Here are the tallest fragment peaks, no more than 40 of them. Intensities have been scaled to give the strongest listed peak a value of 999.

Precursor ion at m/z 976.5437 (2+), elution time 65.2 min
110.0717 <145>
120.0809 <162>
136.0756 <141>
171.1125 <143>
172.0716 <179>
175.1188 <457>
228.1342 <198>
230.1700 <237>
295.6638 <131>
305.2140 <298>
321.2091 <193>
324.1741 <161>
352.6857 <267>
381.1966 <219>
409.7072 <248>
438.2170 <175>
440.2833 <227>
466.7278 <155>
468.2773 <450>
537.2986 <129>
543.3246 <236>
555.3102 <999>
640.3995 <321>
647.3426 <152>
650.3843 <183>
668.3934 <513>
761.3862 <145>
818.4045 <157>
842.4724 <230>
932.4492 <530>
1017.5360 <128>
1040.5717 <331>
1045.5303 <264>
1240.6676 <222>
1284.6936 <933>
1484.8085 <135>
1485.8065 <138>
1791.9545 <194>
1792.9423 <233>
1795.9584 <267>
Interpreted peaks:
- 120.08: imm F
- 136.08: imm Y
- 175.12: y1
- 305.21: tag ion
- 440.28: a1
- 468.28: b1
- 537.30: b2-H2O
- 543.32: y5
- 555.31: b2
- 640.40: a3
- 650.38: b3-H2O
- 668.39: b3
- 842.47: y8
- 1040.57: y10
- 1284.69: y12
- 1484.81: y14
- 1485.81: y14 iso1
Peptide call: (+304.21)-YSIPFPTPTTPLTGR
Probability correct: 0.99
Next best: nothing close
PTMs: a TMTpro tag on the N-terminus
Chemical formula: C85[13C]7H143N19[15N]2O25
Theoretical neutral mass: 1951.0740 Da
Intensity explained: 55%
Bond coverage: 7 of 14
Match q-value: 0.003
Neutral mass: 1951.073 Da

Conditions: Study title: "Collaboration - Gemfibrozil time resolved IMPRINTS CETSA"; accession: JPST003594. Source species: Homo sapiens. Recorded for this sample: strain: PC3; fraction: 18. enzyme=trypsin. For these measurements the instrument was Q Exactive and fragmentation was done by HCD.